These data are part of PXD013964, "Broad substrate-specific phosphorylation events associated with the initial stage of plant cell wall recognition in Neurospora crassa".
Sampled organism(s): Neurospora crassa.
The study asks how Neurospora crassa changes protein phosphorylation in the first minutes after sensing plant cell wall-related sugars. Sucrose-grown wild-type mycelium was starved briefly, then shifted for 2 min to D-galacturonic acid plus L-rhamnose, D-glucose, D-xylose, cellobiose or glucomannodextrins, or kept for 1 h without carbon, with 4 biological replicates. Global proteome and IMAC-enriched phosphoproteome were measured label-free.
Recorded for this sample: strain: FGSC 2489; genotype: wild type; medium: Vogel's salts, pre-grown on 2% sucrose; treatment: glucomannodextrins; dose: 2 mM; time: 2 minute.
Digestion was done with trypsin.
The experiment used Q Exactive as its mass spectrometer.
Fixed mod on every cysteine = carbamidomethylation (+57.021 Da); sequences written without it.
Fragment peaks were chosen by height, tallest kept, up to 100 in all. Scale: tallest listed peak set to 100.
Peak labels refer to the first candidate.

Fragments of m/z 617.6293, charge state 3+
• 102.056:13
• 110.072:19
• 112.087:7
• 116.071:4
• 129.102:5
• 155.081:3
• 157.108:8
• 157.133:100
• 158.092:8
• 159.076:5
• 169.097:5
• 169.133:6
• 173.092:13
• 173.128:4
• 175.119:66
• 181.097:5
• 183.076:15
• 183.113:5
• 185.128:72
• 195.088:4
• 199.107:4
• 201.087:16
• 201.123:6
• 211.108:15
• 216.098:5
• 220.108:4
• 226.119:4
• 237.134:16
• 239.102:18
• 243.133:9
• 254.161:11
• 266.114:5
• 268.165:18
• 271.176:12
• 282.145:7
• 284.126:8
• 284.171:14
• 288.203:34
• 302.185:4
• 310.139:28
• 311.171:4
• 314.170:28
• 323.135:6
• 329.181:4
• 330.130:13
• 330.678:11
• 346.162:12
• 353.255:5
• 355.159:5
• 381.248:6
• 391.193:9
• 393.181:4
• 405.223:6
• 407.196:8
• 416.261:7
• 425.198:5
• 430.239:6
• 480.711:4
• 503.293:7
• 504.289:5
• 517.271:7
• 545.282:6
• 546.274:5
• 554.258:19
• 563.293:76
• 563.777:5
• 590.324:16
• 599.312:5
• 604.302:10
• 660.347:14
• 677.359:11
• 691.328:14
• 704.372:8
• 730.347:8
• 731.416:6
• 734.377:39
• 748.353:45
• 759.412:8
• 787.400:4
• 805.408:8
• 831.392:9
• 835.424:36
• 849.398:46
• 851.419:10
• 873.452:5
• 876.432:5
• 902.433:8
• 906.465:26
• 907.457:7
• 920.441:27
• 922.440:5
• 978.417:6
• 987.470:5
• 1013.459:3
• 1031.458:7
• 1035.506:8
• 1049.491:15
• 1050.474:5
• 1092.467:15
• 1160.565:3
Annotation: 175.119 y1 | 391.193 y3 | 554.258 y4 | 691.328 y5 | 346.162 y5 2+ | 849.398 y7 | 425.198 y7 2+ | 978.417 y8 | 1092.467 y9 | 254.161 b2 | 563.293 b5 | 282.145 b5 2+ | 660.347 b6 | 330.678 b6 2+ | 759.412 b7 | 873.452 b8 | 1160.565 b11 | 157.108 y1-H2O | 158.092 y1-NH3 | 480.711 y8-H2O 2+ | 237.134 b2-NH3 | 545.282 b5-H2O | 546.274 b5-NH3 | 731.416 a7 | 310.139 internal PPD | 311.171 internal PVN | 102.056 imm. E | 110.072 imm. H | 112.087 imm. R-NH3
Best candidate: RPPPDPVNETGHYTDR
Confidence in the match: 0.99
Mods: none | Calculated monoisotopic mass: 1849.8707 Da | Error: -2.5 ppm | Intensity explained: 34% | Cleavages seen: 10 of 15 | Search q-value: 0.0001 | Organism: Neurospora crassa | Residues whose order the peaks leave open: R1-P2, P3-D5, T10-G11, T14-D15